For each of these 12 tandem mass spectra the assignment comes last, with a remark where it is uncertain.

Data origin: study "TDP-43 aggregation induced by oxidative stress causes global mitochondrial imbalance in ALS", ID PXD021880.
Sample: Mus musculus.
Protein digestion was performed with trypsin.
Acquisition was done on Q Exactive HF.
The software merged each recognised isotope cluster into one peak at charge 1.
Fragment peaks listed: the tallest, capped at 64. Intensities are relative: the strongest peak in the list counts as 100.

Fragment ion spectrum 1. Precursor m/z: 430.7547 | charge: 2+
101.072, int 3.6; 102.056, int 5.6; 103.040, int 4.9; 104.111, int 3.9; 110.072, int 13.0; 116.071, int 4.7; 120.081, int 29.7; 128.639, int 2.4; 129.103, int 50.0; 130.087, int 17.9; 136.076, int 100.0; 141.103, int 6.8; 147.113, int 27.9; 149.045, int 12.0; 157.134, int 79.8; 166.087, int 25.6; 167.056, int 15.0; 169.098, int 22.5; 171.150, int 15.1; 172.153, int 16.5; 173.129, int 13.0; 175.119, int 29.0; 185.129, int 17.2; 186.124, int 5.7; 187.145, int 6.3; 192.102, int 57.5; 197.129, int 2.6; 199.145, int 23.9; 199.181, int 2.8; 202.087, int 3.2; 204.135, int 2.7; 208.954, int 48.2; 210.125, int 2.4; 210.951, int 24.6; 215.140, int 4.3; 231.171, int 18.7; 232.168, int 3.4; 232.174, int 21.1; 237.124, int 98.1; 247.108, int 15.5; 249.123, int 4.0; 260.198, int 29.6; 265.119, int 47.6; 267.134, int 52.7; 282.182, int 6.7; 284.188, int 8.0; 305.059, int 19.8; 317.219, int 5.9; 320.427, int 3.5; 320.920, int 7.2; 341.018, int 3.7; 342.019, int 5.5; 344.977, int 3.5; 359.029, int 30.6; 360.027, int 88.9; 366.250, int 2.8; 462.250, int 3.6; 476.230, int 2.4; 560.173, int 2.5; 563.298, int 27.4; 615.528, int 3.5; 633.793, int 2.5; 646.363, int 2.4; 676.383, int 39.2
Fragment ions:
y1+ 175.119
y3+ 462.250
y4+ 563.298
y5+ 676.383
b2+ 185.129
a2+ 157.134
Call: AIITIC[Propionamide]R (tentative)

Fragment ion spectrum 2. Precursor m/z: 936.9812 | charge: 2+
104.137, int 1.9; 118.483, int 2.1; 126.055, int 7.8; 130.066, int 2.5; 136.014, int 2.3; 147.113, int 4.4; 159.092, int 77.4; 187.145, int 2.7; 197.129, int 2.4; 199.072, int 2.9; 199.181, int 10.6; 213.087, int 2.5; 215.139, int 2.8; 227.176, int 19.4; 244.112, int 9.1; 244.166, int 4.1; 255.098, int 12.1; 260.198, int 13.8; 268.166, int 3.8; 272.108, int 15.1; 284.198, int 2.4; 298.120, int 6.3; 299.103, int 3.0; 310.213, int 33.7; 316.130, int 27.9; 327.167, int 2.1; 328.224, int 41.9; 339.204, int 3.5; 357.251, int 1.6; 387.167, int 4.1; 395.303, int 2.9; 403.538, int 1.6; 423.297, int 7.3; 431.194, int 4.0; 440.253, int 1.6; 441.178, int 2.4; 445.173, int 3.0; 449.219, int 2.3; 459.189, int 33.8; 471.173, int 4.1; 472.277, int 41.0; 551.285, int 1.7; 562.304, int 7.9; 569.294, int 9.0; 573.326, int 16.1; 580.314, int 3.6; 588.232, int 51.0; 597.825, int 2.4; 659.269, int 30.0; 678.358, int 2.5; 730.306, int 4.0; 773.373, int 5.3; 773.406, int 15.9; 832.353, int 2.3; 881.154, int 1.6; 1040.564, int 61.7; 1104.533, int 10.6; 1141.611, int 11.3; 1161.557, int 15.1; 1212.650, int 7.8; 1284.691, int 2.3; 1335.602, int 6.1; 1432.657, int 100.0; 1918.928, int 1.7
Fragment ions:
y5+ 678.358
y9+ 1104.533
y10+ 1161.557
y11+ 1335.602
y12+ 1432.657
y13++ 773.373
b2+ 227.176
b3+ 328.224
b3-H2O+ 310.213
b4-H2O+ 423.297
a2+ 199.181
Call: LLTLPC[Propionamide]GPAEEEFVQR (tentative)

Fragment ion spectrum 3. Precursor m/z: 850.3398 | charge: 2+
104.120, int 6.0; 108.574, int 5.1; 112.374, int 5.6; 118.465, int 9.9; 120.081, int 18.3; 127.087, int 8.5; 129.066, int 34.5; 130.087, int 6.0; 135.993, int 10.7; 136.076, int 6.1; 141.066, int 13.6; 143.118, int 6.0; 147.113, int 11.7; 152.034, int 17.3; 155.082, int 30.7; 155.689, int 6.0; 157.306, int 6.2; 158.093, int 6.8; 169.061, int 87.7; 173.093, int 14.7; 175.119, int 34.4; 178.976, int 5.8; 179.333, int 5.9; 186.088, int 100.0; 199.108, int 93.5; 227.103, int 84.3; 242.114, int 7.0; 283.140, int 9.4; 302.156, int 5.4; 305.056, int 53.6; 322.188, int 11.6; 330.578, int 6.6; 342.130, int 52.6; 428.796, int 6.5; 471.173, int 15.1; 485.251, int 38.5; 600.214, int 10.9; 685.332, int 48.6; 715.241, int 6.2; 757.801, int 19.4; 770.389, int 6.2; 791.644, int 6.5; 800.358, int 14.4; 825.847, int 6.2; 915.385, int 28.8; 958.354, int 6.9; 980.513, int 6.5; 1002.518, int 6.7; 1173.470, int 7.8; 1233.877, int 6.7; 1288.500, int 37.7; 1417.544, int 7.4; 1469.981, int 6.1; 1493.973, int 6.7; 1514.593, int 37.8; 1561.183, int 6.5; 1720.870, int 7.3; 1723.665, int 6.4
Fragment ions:
y1+ 175.119
y2+ 322.188
y3+ 485.251
y5+ 685.332
y6+ 800.358
y7+ 915.385
y9+ 1173.470
y10+ 1288.500
y11+ 1417.544
y12+ 1514.593
y12++ 757.801
b2+ 186.088
b3+ 283.140
b2-NH3+ 169.061
a2+ 158.093
internal PE-CO 199.108
internal PE 227.103
internal PED 342.130
internal PEDE 471.173
internal PEDEE 600.214
internal PEDEED 715.241
Imm-F 120.081
Imm-Y 136.076
Call: GQPEDEEDDAEYFR (confident)

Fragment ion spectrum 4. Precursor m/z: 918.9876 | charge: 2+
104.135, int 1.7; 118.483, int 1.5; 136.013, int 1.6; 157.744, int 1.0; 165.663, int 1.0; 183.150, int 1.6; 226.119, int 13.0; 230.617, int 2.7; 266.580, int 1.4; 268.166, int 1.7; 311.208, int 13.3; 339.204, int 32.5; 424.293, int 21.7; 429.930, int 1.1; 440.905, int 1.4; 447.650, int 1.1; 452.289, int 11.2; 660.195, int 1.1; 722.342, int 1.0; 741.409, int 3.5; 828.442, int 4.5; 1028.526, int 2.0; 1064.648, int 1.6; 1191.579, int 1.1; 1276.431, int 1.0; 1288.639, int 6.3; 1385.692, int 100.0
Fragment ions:
y6+ 741.409
y7+ 828.442
y9+ 1028.526
y10+ 1191.579
y11+ 1288.639
y12+ 1385.692
b3+ 268.166
b4+ 339.204
b5+ 452.289
a2+ 183.150
a4+ 311.208
a5+ 424.293
internal PGA 226.119
Call: LPGALPPYAESPPC[Carbamidomethyl]VVR[Methyl] (fairly confident)

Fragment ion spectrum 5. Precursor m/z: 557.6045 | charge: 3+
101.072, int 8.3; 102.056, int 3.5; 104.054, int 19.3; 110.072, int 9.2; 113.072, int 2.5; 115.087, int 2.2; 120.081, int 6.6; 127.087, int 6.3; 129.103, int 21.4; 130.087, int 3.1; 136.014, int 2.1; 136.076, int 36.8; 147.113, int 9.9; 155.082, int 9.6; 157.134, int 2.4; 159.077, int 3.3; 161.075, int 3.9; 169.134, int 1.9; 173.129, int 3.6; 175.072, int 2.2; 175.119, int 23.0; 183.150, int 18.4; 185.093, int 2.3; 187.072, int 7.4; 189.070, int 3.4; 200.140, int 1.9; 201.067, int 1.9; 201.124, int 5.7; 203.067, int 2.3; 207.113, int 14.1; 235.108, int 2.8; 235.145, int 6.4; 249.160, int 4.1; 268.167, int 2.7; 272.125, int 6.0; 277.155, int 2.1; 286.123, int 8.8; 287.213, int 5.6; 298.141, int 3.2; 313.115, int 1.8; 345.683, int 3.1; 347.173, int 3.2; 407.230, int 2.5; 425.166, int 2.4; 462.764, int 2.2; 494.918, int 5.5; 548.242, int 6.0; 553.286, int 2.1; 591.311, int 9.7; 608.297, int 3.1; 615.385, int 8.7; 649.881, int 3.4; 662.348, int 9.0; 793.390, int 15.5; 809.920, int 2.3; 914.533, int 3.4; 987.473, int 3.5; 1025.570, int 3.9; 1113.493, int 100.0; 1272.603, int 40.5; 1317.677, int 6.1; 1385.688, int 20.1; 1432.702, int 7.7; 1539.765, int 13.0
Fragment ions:
y1+ 175.119
y5+ 591.311
y6+ 662.348
y7+ 793.390
y8+ 987.473
y10++ 608.297
y11+ 1272.603
y12+ 1385.688
y13+++ 494.918
y14+ 1539.765
b2+ 189.070
b3+ 286.123
a2+ 161.075
internal GPL 268.167
Imm-E 102.056
Imm-M 104.054
Imm-H 110.072
Call: MGPLGLDH[Carbamidomethyl]MASSIER (leaning)

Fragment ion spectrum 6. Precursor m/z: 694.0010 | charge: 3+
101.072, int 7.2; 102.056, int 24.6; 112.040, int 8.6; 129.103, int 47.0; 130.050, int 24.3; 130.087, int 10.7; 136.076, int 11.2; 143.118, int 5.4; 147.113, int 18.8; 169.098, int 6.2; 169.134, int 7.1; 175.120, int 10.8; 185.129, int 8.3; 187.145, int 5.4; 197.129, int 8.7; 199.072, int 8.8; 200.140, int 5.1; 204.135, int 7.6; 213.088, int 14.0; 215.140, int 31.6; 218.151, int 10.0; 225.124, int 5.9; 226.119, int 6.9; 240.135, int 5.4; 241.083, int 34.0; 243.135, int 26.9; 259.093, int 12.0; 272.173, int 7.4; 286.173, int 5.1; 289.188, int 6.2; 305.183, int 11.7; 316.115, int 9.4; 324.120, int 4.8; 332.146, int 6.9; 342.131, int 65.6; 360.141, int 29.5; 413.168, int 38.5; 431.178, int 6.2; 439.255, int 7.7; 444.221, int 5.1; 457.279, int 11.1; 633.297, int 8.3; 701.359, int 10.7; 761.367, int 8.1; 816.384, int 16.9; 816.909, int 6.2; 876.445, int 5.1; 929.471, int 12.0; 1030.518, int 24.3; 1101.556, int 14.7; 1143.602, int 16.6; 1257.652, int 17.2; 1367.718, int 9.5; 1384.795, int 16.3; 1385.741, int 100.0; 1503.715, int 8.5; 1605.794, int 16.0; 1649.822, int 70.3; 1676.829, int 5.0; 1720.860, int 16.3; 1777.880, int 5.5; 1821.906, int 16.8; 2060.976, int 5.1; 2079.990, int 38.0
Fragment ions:
y1+ 147.113
y2+ 218.151
y3+ 289.188
y5+ 457.279
y1-H2O+ 129.103
y1-NH3+ 130.087
y2-H2O+ 200.140
b2-H3PO4+ 199.072
precursor+ 2079.990
Imm-Q 101.072
Imm-E 102.056
Call: S[Phospho]ETAPVAQAASTATEKPAAAK (doubtful); SETAPVAQAAS[Phospho]TATEKPAAAK (doubtful); SETAPVAQAASTAT[Phospho]EKPAAAK (doubtful); SETAPVAQAAST[Phospho]ATEKPAAAK (doubtful)

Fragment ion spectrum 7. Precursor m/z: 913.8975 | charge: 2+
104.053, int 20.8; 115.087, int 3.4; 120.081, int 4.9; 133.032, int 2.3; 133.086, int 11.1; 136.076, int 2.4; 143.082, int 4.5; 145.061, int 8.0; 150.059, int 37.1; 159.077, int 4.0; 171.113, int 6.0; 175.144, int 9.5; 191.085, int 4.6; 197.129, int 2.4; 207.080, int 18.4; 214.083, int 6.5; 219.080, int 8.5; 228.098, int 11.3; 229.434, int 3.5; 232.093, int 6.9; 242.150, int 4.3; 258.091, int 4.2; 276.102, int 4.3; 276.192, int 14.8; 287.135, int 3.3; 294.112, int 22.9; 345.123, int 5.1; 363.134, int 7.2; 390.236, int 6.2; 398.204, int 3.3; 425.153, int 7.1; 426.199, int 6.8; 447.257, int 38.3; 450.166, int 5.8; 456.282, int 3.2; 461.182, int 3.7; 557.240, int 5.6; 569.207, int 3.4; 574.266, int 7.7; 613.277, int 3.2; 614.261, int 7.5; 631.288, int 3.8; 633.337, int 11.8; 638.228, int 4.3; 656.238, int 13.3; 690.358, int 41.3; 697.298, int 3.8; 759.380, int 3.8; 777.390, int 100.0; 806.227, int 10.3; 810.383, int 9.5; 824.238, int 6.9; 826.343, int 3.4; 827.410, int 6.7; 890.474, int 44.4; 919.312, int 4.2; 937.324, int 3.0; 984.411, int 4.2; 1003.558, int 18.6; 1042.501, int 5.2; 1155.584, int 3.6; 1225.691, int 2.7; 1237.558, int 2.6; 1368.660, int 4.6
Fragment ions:
y1+ 150.059
y2+ 207.080
y3+ 294.112
y4+ 425.153
y6+ 569.207
y7+ 656.238
y9+ 826.343
y11+ 984.411
b2+ 171.113
b3+ 242.150
b6+ 574.266
b7+ 631.288
y3-H2O+ 276.102
y7-H2O+ 638.228
b5-NH3+ 426.199
b6-NH3+ 557.240
b7-H2O+ 613.277
b7-NH3+ 614.261
internal SGS-H2O 214.083
internal SGS 232.093
internal SGSM 363.134
Imm-M 104.053
Call: IGASNMGP[Oxidation]VGTGISGSMSGM (fairly confident)

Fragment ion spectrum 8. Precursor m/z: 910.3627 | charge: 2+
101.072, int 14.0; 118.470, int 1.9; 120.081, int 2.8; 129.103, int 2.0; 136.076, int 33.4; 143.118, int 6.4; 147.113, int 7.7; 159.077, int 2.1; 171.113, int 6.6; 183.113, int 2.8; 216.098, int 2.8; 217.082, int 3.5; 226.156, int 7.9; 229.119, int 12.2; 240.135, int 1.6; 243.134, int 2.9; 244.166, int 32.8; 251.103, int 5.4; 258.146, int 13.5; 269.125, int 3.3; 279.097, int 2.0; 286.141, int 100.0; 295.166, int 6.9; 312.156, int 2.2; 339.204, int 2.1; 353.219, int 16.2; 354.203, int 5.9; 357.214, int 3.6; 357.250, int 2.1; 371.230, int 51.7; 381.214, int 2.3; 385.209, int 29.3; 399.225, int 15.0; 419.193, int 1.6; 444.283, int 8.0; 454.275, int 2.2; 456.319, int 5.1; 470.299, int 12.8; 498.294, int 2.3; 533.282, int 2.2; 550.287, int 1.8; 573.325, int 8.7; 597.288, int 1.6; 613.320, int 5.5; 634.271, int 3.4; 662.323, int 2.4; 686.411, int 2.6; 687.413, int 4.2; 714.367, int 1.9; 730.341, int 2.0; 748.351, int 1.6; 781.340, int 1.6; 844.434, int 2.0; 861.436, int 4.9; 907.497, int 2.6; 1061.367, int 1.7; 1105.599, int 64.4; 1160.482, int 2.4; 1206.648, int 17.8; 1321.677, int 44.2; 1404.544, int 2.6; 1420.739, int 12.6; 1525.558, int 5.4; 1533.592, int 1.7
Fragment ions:
y2+ 295.166
y5+ 634.271
y6+ 781.340
y9+ 1160.482
y11+ 1404.544
y12+ 1533.592
b2+ 159.077
b13+ 1525.558
b3-H2O+ 269.125
Imm-Q 101.072
Imm-F 120.081
Imm-Y 136.076
Call: ASQEDETYDFTTDYI with a sodium ion in place of a proton (+21.982 Da) (unlocalised) (tentative)

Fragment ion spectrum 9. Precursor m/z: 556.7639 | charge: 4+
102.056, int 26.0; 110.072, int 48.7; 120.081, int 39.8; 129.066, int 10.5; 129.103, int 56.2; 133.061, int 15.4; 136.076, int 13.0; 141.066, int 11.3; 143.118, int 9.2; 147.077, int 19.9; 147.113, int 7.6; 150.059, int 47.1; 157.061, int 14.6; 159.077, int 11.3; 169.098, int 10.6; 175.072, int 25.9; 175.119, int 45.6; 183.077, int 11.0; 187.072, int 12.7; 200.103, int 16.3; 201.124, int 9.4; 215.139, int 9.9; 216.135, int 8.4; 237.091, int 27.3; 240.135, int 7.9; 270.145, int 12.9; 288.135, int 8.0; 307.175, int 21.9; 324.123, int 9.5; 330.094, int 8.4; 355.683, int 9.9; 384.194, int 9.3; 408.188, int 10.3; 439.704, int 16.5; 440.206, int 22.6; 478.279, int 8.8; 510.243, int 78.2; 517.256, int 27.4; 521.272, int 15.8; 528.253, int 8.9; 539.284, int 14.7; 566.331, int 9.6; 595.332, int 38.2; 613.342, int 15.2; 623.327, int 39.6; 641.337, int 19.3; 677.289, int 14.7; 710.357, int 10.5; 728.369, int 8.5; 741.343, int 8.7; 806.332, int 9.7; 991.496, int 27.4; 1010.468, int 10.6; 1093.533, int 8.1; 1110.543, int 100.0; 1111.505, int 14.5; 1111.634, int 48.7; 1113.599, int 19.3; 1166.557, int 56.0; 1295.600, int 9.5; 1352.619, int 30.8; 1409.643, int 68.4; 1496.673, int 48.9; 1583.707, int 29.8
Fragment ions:
y1+ 175.119
y6++ 384.194
y8+ 1010.468
y10+ 1166.557
y11+ 1295.600
y12+ 1352.619
y13+ 1409.643
y14+ 1496.673
y15+ 1583.707
b2+ 187.072
b6+ 528.253
b7+ 641.337
b8+ 728.369
b6-H2O+ 510.243
b7-H2O+ 623.327
b8-H2O+ 710.357
b8-H2O++ 355.683
a1+ 102.056
a2+ 159.077
a7+ 613.342
Imm-F 120.081
Call: EGGR[Methyl]GGISSGGEGVQDRDSSFR (tentative); E[Methyl]GGRGGISSGGEGVQDRDSSFR (doubtful)

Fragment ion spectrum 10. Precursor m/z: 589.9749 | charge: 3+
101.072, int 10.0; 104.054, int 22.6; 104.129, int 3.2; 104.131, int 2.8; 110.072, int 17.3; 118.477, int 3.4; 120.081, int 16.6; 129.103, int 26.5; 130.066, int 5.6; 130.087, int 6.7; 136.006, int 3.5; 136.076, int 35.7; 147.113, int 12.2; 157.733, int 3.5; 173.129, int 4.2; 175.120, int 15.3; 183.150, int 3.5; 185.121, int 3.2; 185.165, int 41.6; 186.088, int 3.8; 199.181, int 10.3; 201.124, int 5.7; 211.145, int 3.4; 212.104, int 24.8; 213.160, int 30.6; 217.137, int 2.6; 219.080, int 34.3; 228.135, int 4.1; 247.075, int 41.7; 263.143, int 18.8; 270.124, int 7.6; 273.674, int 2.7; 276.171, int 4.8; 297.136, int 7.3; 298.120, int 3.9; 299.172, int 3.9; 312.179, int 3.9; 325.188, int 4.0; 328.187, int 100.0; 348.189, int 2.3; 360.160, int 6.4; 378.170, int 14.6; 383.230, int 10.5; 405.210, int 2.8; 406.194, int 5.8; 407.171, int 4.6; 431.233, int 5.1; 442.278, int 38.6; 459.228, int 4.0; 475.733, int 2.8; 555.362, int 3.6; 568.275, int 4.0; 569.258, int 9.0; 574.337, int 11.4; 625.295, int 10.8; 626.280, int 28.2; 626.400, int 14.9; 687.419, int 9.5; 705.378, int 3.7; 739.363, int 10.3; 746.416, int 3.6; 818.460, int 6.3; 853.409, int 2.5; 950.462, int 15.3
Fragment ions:
y1+ 147.113
y4+ 406.194
y5+ 569.258
y6+ 626.280
y7+ 739.363
y8+ 853.409
y9+ 950.462
y9++ 475.733
b2+ 276.171
b5+ 574.337
b6+ 687.419
b7+ 818.460
y1-H2O+ 129.103
y1-NH3+ 130.087
internal GQI 299.172
internal PNI 325.188
Imm-Q 101.072
Imm-M 104.054
Imm-F 120.081
Imm-Y 136.076
Call: FKGQILMPNIGYGSN[Deamidated]K (leaning)

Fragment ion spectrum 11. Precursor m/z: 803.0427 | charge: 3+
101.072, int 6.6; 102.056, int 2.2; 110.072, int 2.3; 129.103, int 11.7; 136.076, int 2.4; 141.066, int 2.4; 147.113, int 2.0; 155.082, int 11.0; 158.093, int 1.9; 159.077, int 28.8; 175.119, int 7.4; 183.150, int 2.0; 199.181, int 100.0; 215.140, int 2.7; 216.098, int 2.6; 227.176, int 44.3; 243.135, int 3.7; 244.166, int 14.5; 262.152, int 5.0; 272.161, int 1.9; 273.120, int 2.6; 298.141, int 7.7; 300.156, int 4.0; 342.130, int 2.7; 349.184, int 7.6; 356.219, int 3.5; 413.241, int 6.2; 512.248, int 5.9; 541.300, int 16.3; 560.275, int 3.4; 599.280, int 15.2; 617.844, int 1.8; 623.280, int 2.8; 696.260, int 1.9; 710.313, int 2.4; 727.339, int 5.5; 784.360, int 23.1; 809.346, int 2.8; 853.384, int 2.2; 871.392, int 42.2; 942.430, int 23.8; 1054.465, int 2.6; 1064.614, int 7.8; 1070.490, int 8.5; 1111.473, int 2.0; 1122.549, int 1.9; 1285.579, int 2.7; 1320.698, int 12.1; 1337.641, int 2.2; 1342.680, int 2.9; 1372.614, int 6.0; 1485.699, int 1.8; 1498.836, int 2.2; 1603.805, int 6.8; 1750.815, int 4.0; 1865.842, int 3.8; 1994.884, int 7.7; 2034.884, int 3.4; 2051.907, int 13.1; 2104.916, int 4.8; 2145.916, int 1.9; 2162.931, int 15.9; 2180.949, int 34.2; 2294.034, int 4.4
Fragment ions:
y1+ 175.119
y2+ 262.152
y3+ 349.184
y4+ 512.248
y5+ 599.280
y6+ 727.339
y7+ 784.360
y8+ 871.392
y9+ 942.430
y10+ 1070.490
y12+ 1285.579
y13+ 1372.614
y14+ 1485.699
y16+ 1750.815
y17+ 1865.842
y18+ 1994.884
y19+ 2051.907
y20+ 2180.949
y21+ 2294.034
b2+ 227.176
b3+ 356.219
b4+ 413.241
b10+ 1122.549
b12+ 1337.641
y1-NH3+ 158.093
y6-NH3+ 710.313
y8-H2O+ 853.384
y19-NH3+ 2034.884
y20-H2O+ 2162.931
a2+ 199.181
internal AS-H2O 141.066
internal AS 159.077
internal LE-CO 215.140
internal SQ 216.098
internal LE 243.135
internal SGQ 273.120
internal LEG 300.156
Imm-Q 101.072
Imm-E 102.056
Imm-H 110.072
Imm-Y 136.076
Call: LLEGEDAH[Carbamidomethyl]LSSQQASGQSYSSR (tentative); LLEGED[Carbamidomethyl]AHLSSQQASGQSYSSR (doubtful)

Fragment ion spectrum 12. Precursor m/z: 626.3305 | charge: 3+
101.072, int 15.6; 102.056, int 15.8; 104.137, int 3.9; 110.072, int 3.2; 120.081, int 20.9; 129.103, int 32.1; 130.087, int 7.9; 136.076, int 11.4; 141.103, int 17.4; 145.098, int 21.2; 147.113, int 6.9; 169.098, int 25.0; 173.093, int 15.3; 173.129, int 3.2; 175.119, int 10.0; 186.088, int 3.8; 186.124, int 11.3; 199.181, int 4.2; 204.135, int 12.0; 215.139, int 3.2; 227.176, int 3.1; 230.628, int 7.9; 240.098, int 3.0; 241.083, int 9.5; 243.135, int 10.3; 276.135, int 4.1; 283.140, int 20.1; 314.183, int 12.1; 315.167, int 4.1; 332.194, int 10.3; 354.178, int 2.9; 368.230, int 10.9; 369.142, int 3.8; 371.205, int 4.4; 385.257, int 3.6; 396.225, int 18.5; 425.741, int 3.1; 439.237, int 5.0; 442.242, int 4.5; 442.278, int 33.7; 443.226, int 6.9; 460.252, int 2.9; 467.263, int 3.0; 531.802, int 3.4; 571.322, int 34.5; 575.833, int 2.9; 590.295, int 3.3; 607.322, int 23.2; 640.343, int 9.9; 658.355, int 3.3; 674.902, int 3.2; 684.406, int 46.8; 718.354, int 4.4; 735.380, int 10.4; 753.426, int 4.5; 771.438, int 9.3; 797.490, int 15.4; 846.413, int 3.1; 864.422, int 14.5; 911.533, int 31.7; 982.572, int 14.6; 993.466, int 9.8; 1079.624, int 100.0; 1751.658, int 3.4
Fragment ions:
y1+ 147.113
y2+ 204.135
y3+ 332.194
y4+ 460.252
y4++ 230.628
y5+ 607.322
y6+ 735.380
y7+ 864.422
y8+ 993.466
b2+ 186.088
b3+ 371.205
b5+ 571.322
b6+ 658.355
b7+ 771.438
y1-H2O+ 129.103
y1-NH3+ 130.087
y2-H2O+ 186.124
y3-H2O+ 314.183
y3-NH3+ 315.167
y4-H2O+ 442.242
y4-NH3+ 443.226
y5-NH3+ 590.295
y6-NH3+ 718.354
y7-H2O+ 846.413
b3-NH3+ 354.178
b4-NH3+ 467.263
b6-H2O+ 640.343
b7-H2O+ 753.426
Imm-Q 101.072
Imm-E 102.056
Imm-F 120.081
Call: NAK[Carbamidomethyl]ISSLLEEQFQQGK (tentative); [Carbamidomethyl]-NAKISSLLEEQFQQGK (doubtful)